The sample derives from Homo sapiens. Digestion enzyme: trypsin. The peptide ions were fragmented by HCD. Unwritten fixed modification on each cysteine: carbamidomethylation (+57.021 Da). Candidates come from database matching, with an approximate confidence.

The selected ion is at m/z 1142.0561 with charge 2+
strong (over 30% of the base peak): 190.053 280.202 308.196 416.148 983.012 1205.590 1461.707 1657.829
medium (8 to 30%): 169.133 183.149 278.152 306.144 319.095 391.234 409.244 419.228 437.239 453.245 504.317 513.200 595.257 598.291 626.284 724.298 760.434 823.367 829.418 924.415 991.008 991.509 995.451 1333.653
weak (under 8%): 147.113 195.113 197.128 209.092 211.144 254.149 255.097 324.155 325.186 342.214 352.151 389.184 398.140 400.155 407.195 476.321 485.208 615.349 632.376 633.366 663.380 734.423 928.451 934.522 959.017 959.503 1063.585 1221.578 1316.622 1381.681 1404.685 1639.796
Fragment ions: 147.113 is y1+ +K, 278.152 is y2+ +M, 407.195 is y3+ +E, 595.257 is y5+ +GM, 724.298 is y6+ +E, 823.367 is y7+ +V, 924.415 is y8+ +T, 995.451 is y9+ +A, 1205.590 is y11+ +PL, 1333.653 is y12+ +Q, 1404.685 is y13+ +A, 1461.707 is y14+ +G, 1657.829 is y16+ +PV, 829.418 is y16++, 983.012 is y19++ +PPL, 190.053 is b1+ +(ac)-M(ox), 319.095 is b2+ +E, 416.148 is b3+ +P, 513.200 is b4+ +P, 626.284 is b5+ +L, 389.184 is y3-H2O+, 1316.622 is y12-NH3+, 255.097 is b2-CH4SO+, 352.151 is b3-CH4SO+, 398.140 is b3-H2O+, 485.208 is a4+, 598.291 is a5+, 169.133 is PV-CO internal, 183.149 is PL-CO internal, 195.113 is PP internal, 197.128 is PV internal, 211.144 is PL internal, 254.149 is PVG internal, 306.144 is EPP-H2O internal, 308.196 is PPL internal, 324.155 is EPP internal, 325.186 is PVGA internal, 437.239 is EPPL internal, 453.245 is PVGAQ internal, 504.317 is PPLPV internal
Assignment: (ac)-M(ox)EPPLPVGAQPLATVEGMEMK
Confidence in the match: near certain, 99%
Close rivals: none in contention
Modifications: acetylation on the N-terminus and oxidation on M1
Chemical formula: C99H163N23O32S3
Calculated monoisotopic mass: 2282.0997 Da
Precursor mass error: -0.9 ppm
Cleavages seen: 17 of 20
Protein's organism: Homo sapiens
Residues whose order the peaks leave open: P6-V7, P11-L12, G17-M18